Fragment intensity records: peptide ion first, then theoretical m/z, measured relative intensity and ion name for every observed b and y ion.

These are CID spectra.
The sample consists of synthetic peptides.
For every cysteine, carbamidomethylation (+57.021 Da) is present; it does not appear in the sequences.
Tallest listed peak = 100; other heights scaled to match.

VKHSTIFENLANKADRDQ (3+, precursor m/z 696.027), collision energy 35
228.171 (4) (b2)
262.103 (1) (y2)
267.119 (1) (y4++)
277.158 (1) (b5++)
333.700 (1) (b6++)
365.230 (1) (b3)
366.685 (1) (y6++)
407.235 (1) (b7++)
418.204 (3) (y3)
423.707 (1) (y7++)
452.262 (1) (b4)
459.225 (1) (y8++)
471.756 (1) (b8++)
515.767 (1) (y9++)
528.777 (1) (b9++)
533.231 (2) (y4)
553.309 (1) (b5)
572.789 (5) (y10++)
585.319 (2) (b10++)
604.269 (7) (y5)
620.838 (77) (b11++)
637.310 (1) (y11++)
666.393 (3) (b6)
677.859 (7) (b12++)
710.844 (5) (y12++)
732.363 (2) (y6)
741.907 (1) (b13++)
767.386 (6) (y13++)
777.425 (1) (b14++)
813.462 (1) (b7)
817.910 (12) (y14++)
834.939 (2) (b15++)
846.406 (4) (y7)
861.426 (39) (y15++)
912.989 (3) (b16++)
917.444 (3) (y8)
929.956 (100) (y16++)
942.504 (2) (b8)
970.503 (5) (b17++)
994.003 (1) (y17++)
1030.528 (1) (y9)
1056.547 (1) (b9)
1144.571 (1) (y10)
1169.631 (1) (b10)
1240.668 (1) (b11)
1273.613 (1) (y11)
1354.711 (1) (b12)
1420.682 (1) (y12)
1482.806 (1) (b13)
1533.766 (1) (y13)
1553.844 (1) (b14)
1634.813 (1) (y14)
1668.870 (1) (b15)

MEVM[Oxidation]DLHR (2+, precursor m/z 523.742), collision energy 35
175.119 (16) (y1)
261.090 (56) (b2)
312.178 (30) (y2)
344.166 (5) (y5++)
360.159 (17) (b3)
393.700 (100) (y6++)
425.262 (22) (y3)
436.686 (1) (b7++)
458.221 (22) (y7++)
507.194 (10) (b4)
540.289 (38) (y4)
622.221 (8) (b5)
687.324 (62) (y5)
735.305 (6) (b6)
786.393 (87) (y6)
872.364 (29) (b7)
915.435 (17) (y7)

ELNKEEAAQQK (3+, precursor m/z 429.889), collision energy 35
138.089 (1) (y2++)
147.113 (4) (y1)
202.119 (3) (y3++)
237.637 (26) (y4++)
243.134 (2) (b2)
243.140 (2) (b4++)
273.156 (47) (y5++)
275.171 (9) (y2)
337.677 (6) (y6++)
357.177 (3) (b3)
402.198 (19) (y7++)
403.230 (42) (y3)
407.701 (9) (b7++)
443.219 (1) (b8++)
466.246 (11) (y8++)
474.267 (100) (y4)
507.249 (3) (b9++)
523.267 (17) (y9++)
545.304 (75) (y5)
571.278 (2) (b10++)
579.809 (6) (y10++)
614.314 (2) (b5)
674.347 (5) (y6)
743.357 (1) (b6)
803.389 (1) (y7)
814.394 (1) (b7)
885.431 (1) (b8)
931.484 (1) (y8)

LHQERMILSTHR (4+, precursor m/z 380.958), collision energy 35
126.079 (1) (b2++)
138.413 (1) (y3+++)
156.593 (4) (y2++)
167.424 (1) (y4+++)
175.119 (6) (y1)
190.108 (1) (b3++)
205.119 (1) (y5+++)
207.116 (4) (y3++)
222.122 (1) (b5+++)
251.150 (24) (b2)
254.629 (1) (b4++)
265.803 (1) (b6+++)
286.494 (1) (y7+++)
307.174 (3) (y5++)
312.178 (17) (y2)
332.680 (3) (b5++)
338.527 (3) (y8+++)
341.192 (1) (b8+++)
370.203 (8) (b9+++)
381.541 (1) (y9+++)
398.200 (14) (b6++)
413.226 (14) (y3)
424.228 (28) (y10+++)
429.237 (1) (y7++)
454.742 (43) (b7++)
469.914 (100) (y11+++)
500.258 (17) (y4)
507.287 (1) (y8++)
508.251 (1) (b4)
511.284 (21) (b8++)
554.800 (6) (b9++)
571.809 (2) (y9++)
605.324 (1) (b10++)
613.342 (4) (y5)
635.838 (3) (y10++)
664.353 (1) (b5)
726.426 (1) (y6)
795.393 (1) (b6)
857.466 (1) (y7)
908.477 (1) (b7)
1021.561 (1) (b8)

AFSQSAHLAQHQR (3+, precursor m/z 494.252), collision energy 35
152.092 (1) (y2++)
175.119 (1) (y1)
219.113 (10) (b2)
220.622 (1) (y3++)
284.651 (1) (y4++)
303.178 (2) (y2)
306.145 (2) (b3)
320.170 (1) (y5++)
365.169 (1) (b7++)
376.712 (2) (y6++)
421.711 (16) (b8++)
434.203 (1) (b4)
440.236 (2) (y3)
445.241 (4) (y7++)
457.230 (3) (b9++)
480.760 (5) (y8++)
521.235 (1) (b5)
521.259 (1) (b10++)
524.276 (13) (y9++)
568.295 (2) (y4)
588.305 (14) (y10++)
589.789 (2) (b11++)
592.273 (1) (b6)
631.821 (100) (y11++)
639.332 (2) (y5)
653.818 (1) (b12++)
705.355 (7) (y12++)
729.331 (1) (b7)
752.416 (1) (y6)
842.416 (1) (b8)
889.475 (1) (y7)
913.453 (1) (b9)
960.512 (1) (y8)
1041.511 (1) (b10)
1047.544 (1) (y9)

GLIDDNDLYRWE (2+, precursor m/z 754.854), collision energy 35
284.197 (5) (b3)
334.140 (31) (y2)
399.224 (4) (b4)
441.211 (1) (y6++)
490.241 (100) (y3)
498.233 (1) (y7++)
514.251 (5) (b5)
555.746 (1) (y8++)
588.288 (8) (b10++)
613.260 (2) (y9++)
628.294 (4) (b6)
653.304 (58) (y4)
669.802 (40) (y10++)
681.328 (53) (b11++)
726.344 (9) (y11++)
743.321 (5) (b7)
766.388 (18) (y5)
856.405 (11) (b8)
881.415 (15) (y6)
995.458 (15) (y7)
1019.468 (26) (b9)
1110.485 (14) (y8)
1175.569 (75) (b10)
1225.512 (35) (y9)
1338.596 (4) (y10)
1361.648 (5) (b11)

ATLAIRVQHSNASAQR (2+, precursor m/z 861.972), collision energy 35
286.176 (6) (b3)
303.178 (2) (y2)
357.213 (13) (b4)
374.215 (3) (y3)
427.266 (2) (b8++)
435.712 (1) (y8++)
461.247 (9) (y4)
470.297 (6) (b5)
495.796 (3) (b9++)
532.284 (11) (y5)
539.312 (4) (b10++)
549.276 (2) (y10++)
596.333 (9) (b11++)
626.398 (28) (b6)
627.327 (16) (y11++)
631.852 (10) (b12++)
646.327 (13) (y6)
675.368 (16) (b13++)
683.869 (9) (y12++)
710.886 (12) (b14++)
719.387 (17) (y13++)
725.467 (11) (b7)
733.359 (31) (y7)
774.916 (13) (b15++)
775.929 (21) (y14++)
826.453 (9) (y15++)
853.525 (100) (b8)
870.418 (29) (y8)
990.584 (29) (b9)
998.476 (40) (y9)
1077.616 (10) (b10)
1097.545 (57) (y10)
1191.659 (12) (b11)
1253.646 (1) (y11)
1262.696 (11) (b12)
1349.728 (13) (b13)
1366.730 (1) (y12)
1420.766 (14) (b14)
1437.767 (1) (y13)
1548.824 (26) (b15)
1550.851 (9) (y14)

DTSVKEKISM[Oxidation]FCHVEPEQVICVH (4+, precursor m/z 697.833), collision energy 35
208.092 (1) (y3++)
217.082 (4) (b2)
255.145 (3) (y2)
264.634 (1) (y4++)
266.142 (1) (b5++)
301.171 (1) (b8+++)
304.114 (1) (b3)
314.168 (2) (y5++)
330.182 (1) (b9+++)
378.197 (2) (y6++)
379.194 (1) (b10+++)
403.182 (1) (b4)
415.176 (10) (y3)
428.216 (2) (b11+++)
449.556 (1) (y11+++)
451.253 (2) (b8++)
481.560 (3) (b12+++)
491.245 (56) (y8++)
527.246 (12) (b13+++)
528.260 (23) (y4)
531.277 (5) (b5)
555.766 (7) (y9++)
560.269 (5) (b14+++)
568.287 (4) (b10++)
603.283 (27) (b15+++)
605.300 (13) (y10++)
627.328 (23) (y5)
635.634 (23) (b16+++)
660.320 (21) (b6)
678.648 (71) (b17+++)
710.337 (6) (y17+++)
721.335 (35) (b18+++)
721.836 (35) (b12++)
753.352 (6) (y18+++)
754.357 (17) (b19+++)
755.387 (27) (y6)
788.415 (7) (b7)
790.366 (30) (b13++)
827.379 (7) (y13++)
839.900 (24) (b14++)
845.396 (9) (b21+++)
878.418 (8) (b22+++)
884.429 (9) (y7)
891.766 (7) (y22+++)
900.897 (5) (y14++)
901.499 (4) (b8)
904.421 (100) (b15++)
944.413 (7) (y15++)
981.482 (26) (y8)
988.531 (2) (b9)
1017.469 (12) (b17++)
1081.498 (15) (b18++)
1110.525 (4) (y9)
1129.524 (1) (y18++)
1131.032 (7) (b19++)
1135.566 (1) (b10)
1187.574 (3) (b20++)
1193.571 (2) (y19++)
1209.593 (1) (y10)
1243.105 (1) (y20++)
1282.635 (1) (b11)
1346.652 (1) (y11)
1442.665 (1) (b12)
1506.683 (1) (y12)
1579.724 (1) (b13)
1807.835 (1) (b15)

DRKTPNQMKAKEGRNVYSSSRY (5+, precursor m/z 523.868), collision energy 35
169.595 (1) (y2++)
182.081 (1) (y1)
200.115 (1) (b5+++)
213.111 (1) (y3++)
238.129 (1) (b6+++)
251.143 (2) (b4++)
256.627 (1) (y4++)
272.135 (1) (b2)
299.669 (1) (b5++)
300.143 (1) (y5++)
338.182 (1) (y2)
356.690 (3) (b6++)
367.194 (1) (b9+++)
377.856 (1) (y9+++)
390.873 (3) (b10+++)
400.230 (8) (b3)
420.720 (3) (b7++)
425.214 (7) (y3)
431.209 (3) (y7++)
476.586 (12) (b12+++)
482.576 (4) (y12+++)
486.240 (6) (b8++)
488.230 (26) (y8++)
495.593 (5) (b13+++)
501.278 (100) (b4)
506.255 (12) (y13+++)
512.246 (28) (y4)
548.953 (4) (y14+++)
550.287 (12) (b9++)
566.281 (2) (y9++)
585.641 (5) (b15+++)
585.806 (5) (b10++)
592.633 (11) (y15+++)
594.791 (22) (y10++)
598.331 (3) (b5)
599.278 (38) (y5)
618.664 (5) (b16+++)
635.320 (6) (y16+++)
649.854 (2) (b11++)
659.313 (30) (y11++)
673.018 (11) (b17+++)
673.334 (11) (y17+++)
702.029 (2) (b18+++)
705.685 (16) (y18+++)
712.374 (2) (b6)
714.375 (2) (b12++)
723.360 (6) (y12++)
731.039 (1) (b19+++)
739.367 (1) (y19+++)
758.879 (11) (y13++)
760.050 (4) (b20+++)
762.342 (5) (y6)
822.926 (2) (y14++)
834.099 (1) (y21+++)
840.432 (1) (b7)
861.410 (1) (y7)
888.446 (1) (y15++)
927.492 (1) (b16++)
952.476 (1) (y16++)
971.473 (1) (b8)
975.453 (1) (y8)
1009.497 (1) (y17++)
1052.539 (1) (b18++)
1099.568 (1) (b9)
1108.547 (1) (y19++)
1139.572 (1) (b20++)
1170.605 (1) (b10)
1172.595 (1) (y20++)